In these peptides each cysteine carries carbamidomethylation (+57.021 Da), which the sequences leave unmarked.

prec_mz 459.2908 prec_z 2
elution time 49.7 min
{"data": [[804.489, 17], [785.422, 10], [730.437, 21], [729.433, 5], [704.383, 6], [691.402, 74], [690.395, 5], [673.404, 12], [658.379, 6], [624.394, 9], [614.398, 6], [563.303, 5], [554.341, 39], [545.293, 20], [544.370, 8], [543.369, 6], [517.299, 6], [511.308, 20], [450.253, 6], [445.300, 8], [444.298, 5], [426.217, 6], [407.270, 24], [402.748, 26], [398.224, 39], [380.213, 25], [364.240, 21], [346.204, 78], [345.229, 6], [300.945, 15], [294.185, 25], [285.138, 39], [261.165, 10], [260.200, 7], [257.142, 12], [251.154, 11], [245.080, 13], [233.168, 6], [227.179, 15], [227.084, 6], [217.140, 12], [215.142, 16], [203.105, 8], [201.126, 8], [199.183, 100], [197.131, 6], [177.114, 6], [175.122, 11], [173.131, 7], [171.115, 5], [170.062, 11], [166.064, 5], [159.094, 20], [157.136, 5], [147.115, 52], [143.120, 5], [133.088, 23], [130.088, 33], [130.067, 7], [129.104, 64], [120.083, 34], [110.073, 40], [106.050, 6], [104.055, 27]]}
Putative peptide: IIHFLFK [confident]
PTMs: none
Calculated monoisotopic mass: 916.5535 Da
Error: +14.8 ppm
Matched intensity: 68%
Cleavages seen: 6 of 6
Neutral mass: 916.567 Da
Stretches of unproven order: none
Assigned peaks: 199.183 a2, 346.204 y5^2, 691.402 y5, 129.104 y1-18, 147.115 y1, 110.073 imm H, 285.138 int(HF), 554.341 y4, 398.224 int(IHF), 120.083 imm F, 130.088 y1-17, 402.748 y6^2, 294.185 y2, 407.270 y3, 364.240 b3, 511.308 b4, 545.293 int(HFLF), 804.489 y6, 227.179 b2, 257.142 int(HF-28), 251.154 int(IH), 261.165 int(FL), 624.394 b5, 233.168 int(FL-28)

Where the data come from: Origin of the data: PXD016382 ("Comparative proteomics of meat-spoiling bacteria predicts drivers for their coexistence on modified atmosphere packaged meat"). Sample details: material: bacterial cells; medium: meat simulation medium; time: exponential growth phase. Peptides were generated by digestion with trypsin. The fragmentation method was HCD, and the measurements were made on Q Exactive HF-X.